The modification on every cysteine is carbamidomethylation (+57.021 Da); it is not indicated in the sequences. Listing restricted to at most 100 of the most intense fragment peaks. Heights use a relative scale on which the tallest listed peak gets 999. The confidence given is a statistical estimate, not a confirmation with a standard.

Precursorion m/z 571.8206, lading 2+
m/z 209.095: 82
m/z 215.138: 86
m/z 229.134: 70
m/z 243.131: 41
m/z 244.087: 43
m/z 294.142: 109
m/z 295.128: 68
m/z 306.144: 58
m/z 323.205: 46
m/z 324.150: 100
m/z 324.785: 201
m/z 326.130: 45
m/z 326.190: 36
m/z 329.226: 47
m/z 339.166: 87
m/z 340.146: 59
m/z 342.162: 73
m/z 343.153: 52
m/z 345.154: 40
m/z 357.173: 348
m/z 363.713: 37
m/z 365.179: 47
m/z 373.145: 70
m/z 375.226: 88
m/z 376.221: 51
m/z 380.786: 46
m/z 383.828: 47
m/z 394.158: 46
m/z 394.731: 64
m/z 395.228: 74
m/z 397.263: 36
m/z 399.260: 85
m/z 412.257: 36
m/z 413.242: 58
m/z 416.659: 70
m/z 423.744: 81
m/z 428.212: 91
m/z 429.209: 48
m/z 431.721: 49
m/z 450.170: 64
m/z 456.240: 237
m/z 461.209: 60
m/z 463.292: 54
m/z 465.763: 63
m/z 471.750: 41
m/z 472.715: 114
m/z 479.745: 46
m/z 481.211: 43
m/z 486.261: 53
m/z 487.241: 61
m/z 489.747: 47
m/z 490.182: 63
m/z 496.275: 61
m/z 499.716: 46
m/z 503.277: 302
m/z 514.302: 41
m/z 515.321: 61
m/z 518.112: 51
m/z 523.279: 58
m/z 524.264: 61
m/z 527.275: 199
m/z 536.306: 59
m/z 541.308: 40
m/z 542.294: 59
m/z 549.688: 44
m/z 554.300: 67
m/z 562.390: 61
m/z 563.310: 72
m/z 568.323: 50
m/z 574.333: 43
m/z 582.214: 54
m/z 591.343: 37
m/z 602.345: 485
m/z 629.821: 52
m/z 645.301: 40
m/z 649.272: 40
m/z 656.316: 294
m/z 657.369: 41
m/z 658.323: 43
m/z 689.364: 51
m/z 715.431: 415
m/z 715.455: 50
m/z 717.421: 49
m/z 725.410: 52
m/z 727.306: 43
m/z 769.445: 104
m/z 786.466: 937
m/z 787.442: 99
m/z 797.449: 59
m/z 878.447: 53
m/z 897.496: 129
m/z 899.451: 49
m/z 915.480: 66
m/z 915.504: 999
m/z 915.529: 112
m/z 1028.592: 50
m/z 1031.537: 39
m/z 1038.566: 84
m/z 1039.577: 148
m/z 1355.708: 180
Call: NLEAIVQDIK, probability 99%
Modifications: none; Chemical formula: C50H87N13O17; Share of listed intensity explained: 47%; Cleavages seen: 7 of 9; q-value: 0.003; Protein: Malic enzyme (ME1, B8Y898); Protein positions: 363-372; Species: Bos taurus; Neutral mass: 1141.627 Da; Residues whose order the peaks leave open: D8-K10
Peak labels:
215.138 → LE-CO internal
243.131 → LE internal
339.166 → b3-H2O
340.146 → b3-NH3
357.173 → b3
375.226 → y3
428.212 → b4
456.240 → IVQD internal
486.261 → y4-NH3
503.277 → y4
523.279 → b5-H2O
524.264 → b5-NH3
563.310 → precursor-NH3(2+)
602.345 → y5
715.431 → y6
769.445 → y7-NH3
786.466 → y7
897.496 → y8-H2O
915.504 → y8
1028.592 → y9

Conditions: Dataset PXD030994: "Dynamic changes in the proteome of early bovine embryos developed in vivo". The sample was prepared from Bos taurus. The study follows proteome changes across preimplantation development of bovine embryos produced in vivo in superovulated, inseminated donor cows. Pools of embryos at successive stages (8-12 cell, morula, compact morula, blastocyst in these runs) were compared by label-free spectral counting, with pairwise comparisons between consecutive stages. Sample details: strain: Holstein (donor dams); material: pooled embryos; setting: developed in vivo; time: blastocyst. Proteins were subjected to digestion with trypsin. Data acquired on timsTOF Pro.